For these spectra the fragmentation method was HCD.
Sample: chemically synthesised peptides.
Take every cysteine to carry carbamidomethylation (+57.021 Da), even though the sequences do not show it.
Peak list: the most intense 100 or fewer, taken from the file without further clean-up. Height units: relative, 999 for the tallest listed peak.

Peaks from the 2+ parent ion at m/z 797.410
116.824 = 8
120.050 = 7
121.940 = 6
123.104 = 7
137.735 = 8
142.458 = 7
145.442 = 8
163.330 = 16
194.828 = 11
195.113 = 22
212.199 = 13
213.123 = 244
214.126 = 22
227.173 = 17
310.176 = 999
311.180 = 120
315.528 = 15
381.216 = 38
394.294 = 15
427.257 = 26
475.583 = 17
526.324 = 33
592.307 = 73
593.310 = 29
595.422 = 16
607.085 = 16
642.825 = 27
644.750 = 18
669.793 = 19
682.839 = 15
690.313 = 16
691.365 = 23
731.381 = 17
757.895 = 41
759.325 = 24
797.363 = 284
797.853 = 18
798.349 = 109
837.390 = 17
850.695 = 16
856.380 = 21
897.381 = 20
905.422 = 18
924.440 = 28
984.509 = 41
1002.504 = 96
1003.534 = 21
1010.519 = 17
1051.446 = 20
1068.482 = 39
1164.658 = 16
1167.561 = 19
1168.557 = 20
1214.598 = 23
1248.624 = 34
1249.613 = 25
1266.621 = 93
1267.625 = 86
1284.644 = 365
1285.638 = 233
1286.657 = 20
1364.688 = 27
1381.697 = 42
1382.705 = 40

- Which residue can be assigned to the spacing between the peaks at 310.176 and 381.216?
  The observed gap, 71.040, agrees with the residue mass of alanine (A), 71.037.

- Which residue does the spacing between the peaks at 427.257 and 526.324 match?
  That is a gap of 99.067, so it matches valine (V) (residue mass 99.068).

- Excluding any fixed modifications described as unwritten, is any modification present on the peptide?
  No, none.

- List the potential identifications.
  LLEAVGSSSGTPNAPPP
Reliability: very strong, 99%
Next best: none in contention

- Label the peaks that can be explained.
  195.11 = y2-H2O | 213.12 = y2 | 214.13 = y2 isotope | 227.17 = b2 | 310.18 = y3 | 311.18 = y3 isotope | 381.22 = y4 | 427.26 = b4 | 526.32 = b5 | 592.31 = y6 | 593.31 = y6 isotope | 924.44 = y10 | 984.51 = b11-H2O | 1002.50 = b11 | 1068.48 = y12 | 1167.56 = y13 | 1168.56 = y13 isotope | 1266.62 = b14-H2O | 1267.63 = b14-H2O isotope | 1284.64 = b14 | 1285.64 = b14 isotope | 1364.69 = b15-NH3 | 1381.70 = b15 | 1382.71 = b15 isotope

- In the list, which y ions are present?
  y2, y3, y4, y6, y10, y12 and y13.

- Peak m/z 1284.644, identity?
  You are looking at b14 at m/z 1284.644, which corresponds to the first 14 residues (LLEAVGSSSGTPNA), charge 1+.

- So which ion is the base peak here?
  m/z 310.176: y3, the last 3 residues (PPP), charge 1+.